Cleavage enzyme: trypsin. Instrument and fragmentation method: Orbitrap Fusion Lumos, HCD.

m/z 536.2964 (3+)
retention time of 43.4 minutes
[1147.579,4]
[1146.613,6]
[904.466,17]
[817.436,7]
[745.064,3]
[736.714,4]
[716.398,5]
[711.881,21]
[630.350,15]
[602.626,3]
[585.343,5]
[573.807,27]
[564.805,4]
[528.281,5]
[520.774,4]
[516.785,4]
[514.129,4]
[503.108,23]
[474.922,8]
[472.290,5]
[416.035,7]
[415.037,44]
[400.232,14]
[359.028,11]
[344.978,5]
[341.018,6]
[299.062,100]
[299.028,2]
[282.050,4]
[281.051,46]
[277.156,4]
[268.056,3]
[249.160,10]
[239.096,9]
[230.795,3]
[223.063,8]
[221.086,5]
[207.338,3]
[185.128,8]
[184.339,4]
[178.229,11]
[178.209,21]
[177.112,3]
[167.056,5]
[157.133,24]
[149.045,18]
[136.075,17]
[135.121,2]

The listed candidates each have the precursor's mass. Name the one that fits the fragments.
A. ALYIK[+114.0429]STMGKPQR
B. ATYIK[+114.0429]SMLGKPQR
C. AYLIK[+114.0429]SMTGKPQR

It's A: ALYIK[+114.0429]STMGKPQR.

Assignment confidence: 0.99
Labelled peaks: y3 400.232, y5 585.343, y6 716.398, y7 817.436, y8 904.466, y9 1146.613, y9 2+ 573.807, y10 2+ 630.350, y11 2+ 711.881, y11 3+ 474.922, b2 185.128, y9-H2O 2+ 564.805, a2 157.133, Imm-Y 136.075